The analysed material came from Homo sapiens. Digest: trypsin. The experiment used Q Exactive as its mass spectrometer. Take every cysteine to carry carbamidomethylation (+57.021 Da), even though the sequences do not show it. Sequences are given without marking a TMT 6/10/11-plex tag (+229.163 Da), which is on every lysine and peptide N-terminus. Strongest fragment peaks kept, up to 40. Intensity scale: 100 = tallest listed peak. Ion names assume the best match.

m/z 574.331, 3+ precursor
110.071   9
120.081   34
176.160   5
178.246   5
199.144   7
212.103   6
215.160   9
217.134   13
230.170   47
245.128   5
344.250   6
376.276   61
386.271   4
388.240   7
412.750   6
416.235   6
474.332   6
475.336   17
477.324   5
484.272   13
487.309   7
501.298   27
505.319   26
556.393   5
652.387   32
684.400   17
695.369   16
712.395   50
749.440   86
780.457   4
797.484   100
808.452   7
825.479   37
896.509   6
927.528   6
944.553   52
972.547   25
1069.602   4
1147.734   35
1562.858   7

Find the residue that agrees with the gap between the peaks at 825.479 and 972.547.
The gap comes to 147.068. The residue that fits is phenylalanine (F), residue mass 147.068.

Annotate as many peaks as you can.
376.276 y1; 505.319 y2; 652.387 y3; 749.440 y4; 896.509 y5; 386.271 b1; 501.298 b2; 712.395 b4; 825.479 b5; 972.547 b6; 1069.602 b7; 487.309 y2-H2O; 484.272 b2-NH3; 695.369 b4-NH3; 808.452 b5-NH3; 684.400 a4; 797.484 a5; 944.553 a6; 212.103 PN internal; 217.134 FP-CO internal; 245.128 FP internal; 120.081 F immonium; 230.170 intact tag

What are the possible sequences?
- RDPNLFPFEK (prob. 99%)